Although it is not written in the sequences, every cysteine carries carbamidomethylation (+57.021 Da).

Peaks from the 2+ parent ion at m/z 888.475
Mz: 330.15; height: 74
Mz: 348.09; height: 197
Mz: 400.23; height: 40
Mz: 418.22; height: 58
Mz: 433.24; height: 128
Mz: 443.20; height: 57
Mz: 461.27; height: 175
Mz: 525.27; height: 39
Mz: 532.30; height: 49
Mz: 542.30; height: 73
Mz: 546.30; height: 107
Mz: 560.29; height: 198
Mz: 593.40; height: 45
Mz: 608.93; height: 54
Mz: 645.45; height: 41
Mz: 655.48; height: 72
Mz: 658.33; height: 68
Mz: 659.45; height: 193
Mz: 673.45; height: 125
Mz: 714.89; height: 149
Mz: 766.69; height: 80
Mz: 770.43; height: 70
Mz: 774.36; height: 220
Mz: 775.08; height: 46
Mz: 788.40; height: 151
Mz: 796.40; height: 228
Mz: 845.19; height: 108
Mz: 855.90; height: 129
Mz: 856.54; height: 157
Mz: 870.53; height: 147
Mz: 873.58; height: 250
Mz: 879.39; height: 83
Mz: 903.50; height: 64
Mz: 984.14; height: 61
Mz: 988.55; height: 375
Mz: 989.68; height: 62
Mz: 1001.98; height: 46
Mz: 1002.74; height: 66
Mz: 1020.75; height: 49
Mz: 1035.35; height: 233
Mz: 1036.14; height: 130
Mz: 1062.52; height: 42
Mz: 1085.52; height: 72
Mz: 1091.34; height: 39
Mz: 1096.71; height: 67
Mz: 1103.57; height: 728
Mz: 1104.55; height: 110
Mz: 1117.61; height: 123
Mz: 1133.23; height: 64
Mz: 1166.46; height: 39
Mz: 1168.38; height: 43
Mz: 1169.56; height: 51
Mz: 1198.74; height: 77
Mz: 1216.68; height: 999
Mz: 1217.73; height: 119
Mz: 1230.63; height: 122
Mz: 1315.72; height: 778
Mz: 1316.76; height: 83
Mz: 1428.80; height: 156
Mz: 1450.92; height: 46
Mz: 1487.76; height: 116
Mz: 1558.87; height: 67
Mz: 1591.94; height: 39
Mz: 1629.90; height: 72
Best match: SPYIVLDDVDIKEAAK
ID confidence: confident, 99%
Share of listed intensity explained: 83%; Protein match: Putative aldehyde dehydrogenase (SAV2122, Q99SD6); Residues: 250-265; Measured neutral mass: 1774.935 Da
Marked peaks: {"y4": 418.22, "y5": 546.30, "y6": 659.45, "y7": 774.36, "y8": 873.58, "y9": 988.55, "y10": 1103.57, "y11": 1216.68, "y11 2+": 608.93, "y12": 1315.72, "y12 2+": 658.33, "y13": 1428.80, "y13 2+": 714.89, "y14": 1591.94, "y14 2+": 796.40, "y15 2+": 845.19, "b3": 348.09, "b4": 461.27, "b5": 560.29, "b6": 673.45, "b7": 788.40, "b8": 903.50, "b10": 1117.61, "b11": 1230.63, "b13": 1487.76, "b14": 1558.87, "b15": 1629.90, "y4-H2O": 400.23, "y8-NH3": 856.54, "y10-H2O": 1085.52, "y11-H2O": 1198.74, "b3-H2O": 330.15, "b4-H2O": 443.20, "b5-H2O": 542.30, "b6-H2O": 655.48, "b7-H2O": 770.43, "a4": 433.24, "a5": 532.30, "a6": 645.45, "parent-H2O 2+": 879.39, "y9 M+1": 989.68, "y10 M+1": 1104.55, "y11 M+1": 1217.73, "y12 M+1": 1316.76}

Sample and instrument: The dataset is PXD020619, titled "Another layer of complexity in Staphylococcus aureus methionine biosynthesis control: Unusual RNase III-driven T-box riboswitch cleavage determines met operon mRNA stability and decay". Species of origin: Staphylococcus aureus subsp. aureus str. Newman. Conditions of this sample: strain: Newman; material: cells; medium: chemically defined medium without methionine; treatment: methionine addition after methionine deprivation; dose: 10 mM methionine. The peptides come from proteins digested with trypsin. MS2 resolution: low (0.5 m/z tolerance).